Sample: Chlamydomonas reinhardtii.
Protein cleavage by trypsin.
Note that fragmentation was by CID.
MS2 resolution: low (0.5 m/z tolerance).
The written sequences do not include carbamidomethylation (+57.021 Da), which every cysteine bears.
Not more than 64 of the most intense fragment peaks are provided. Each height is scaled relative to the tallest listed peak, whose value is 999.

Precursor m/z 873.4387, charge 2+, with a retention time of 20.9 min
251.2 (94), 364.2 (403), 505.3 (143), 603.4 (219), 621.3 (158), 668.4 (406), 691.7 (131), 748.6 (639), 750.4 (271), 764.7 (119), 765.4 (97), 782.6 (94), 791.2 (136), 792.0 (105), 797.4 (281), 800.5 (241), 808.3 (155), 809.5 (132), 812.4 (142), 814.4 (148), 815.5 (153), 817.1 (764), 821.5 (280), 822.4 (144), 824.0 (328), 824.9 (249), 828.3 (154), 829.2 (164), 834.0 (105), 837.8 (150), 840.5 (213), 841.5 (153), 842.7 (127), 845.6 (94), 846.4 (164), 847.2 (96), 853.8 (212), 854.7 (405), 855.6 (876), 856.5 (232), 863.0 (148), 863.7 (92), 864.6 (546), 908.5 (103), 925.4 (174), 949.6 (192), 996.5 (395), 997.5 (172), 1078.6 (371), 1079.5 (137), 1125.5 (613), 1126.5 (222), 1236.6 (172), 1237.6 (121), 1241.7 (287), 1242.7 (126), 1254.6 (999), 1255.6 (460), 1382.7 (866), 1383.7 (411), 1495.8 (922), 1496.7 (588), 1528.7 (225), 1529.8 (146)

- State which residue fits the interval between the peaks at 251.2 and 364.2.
  The peaks are 113.0 apart, matching leucine or isoleucine (L/I) with residue mass 113.1.

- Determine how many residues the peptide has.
  15 residues in total.

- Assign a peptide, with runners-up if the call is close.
  IHLKEEAQEYGTEAK - 99%

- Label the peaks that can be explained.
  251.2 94 b2
364.2 403 b3
505.3 143 y5
603.4 219 b5-18
621.3 158 b5
668.4 406 y6
691.7 131 unknown
748.6 639 y13(2+)
750.4 271 b6
764.7 119 unknown
765.4 97 unknown
782.6 94 unknown
791.2 136 unknown
792.0 105 unknown
797.4 281 y7
800.5 241 b14(2+)
808.3 155 unknown
809.5 132 unknown
812.4 142 unknown
814.4 148 unknown
815.5 153 unknown
817.1 764 y14(2+)
821.5 280 b7
822.4 144 b7 13C
824.0 328 unknown
824.9 249 unknown
828.3 154 unknown
829.2 164 unknown
834.0 105 unknown
837.8 150 unknown
840.5 213 unknown
841.5 153 unknown
842.7 127 unknown
845.6 94 unknown
846.4 164 unknown
847.2 96 unknown
853.8 212 unknown
854.7 405 unknown
855.6 876 unknown
856.5 232 unknown
863.0 148 unknown
863.7 92 unknown
864.6 546 precursor-18(2+)
908.5 103 y8-17
925.4 174 y8
949.6 192 b8
996.5 395 y9
997.5 172 y9 13C
1078.6 371 b9
1079.5 137 b9 13C
1125.5 613 y10
1126.5 222 y10 13C
1236.6 172 y11-18
1237.6 121 unknown
1241.7 287 b10
1242.7 126 b10 13C
1254.6 999 y11
1255.6 460 y11 13C
1382.7 866 y12
1383.7 411 y12 13C
1495.8 922 y13
1496.7 588 y13 13C
1528.7 225 b13
1529.8 146 b13 13C

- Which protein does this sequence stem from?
  Heat shock protein 90B (HSP90B, A0A220IUF1), residues 243 to 257.

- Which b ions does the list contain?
  b2, b3, b5, b6, b7, b8, b9, b10, b13 and b14.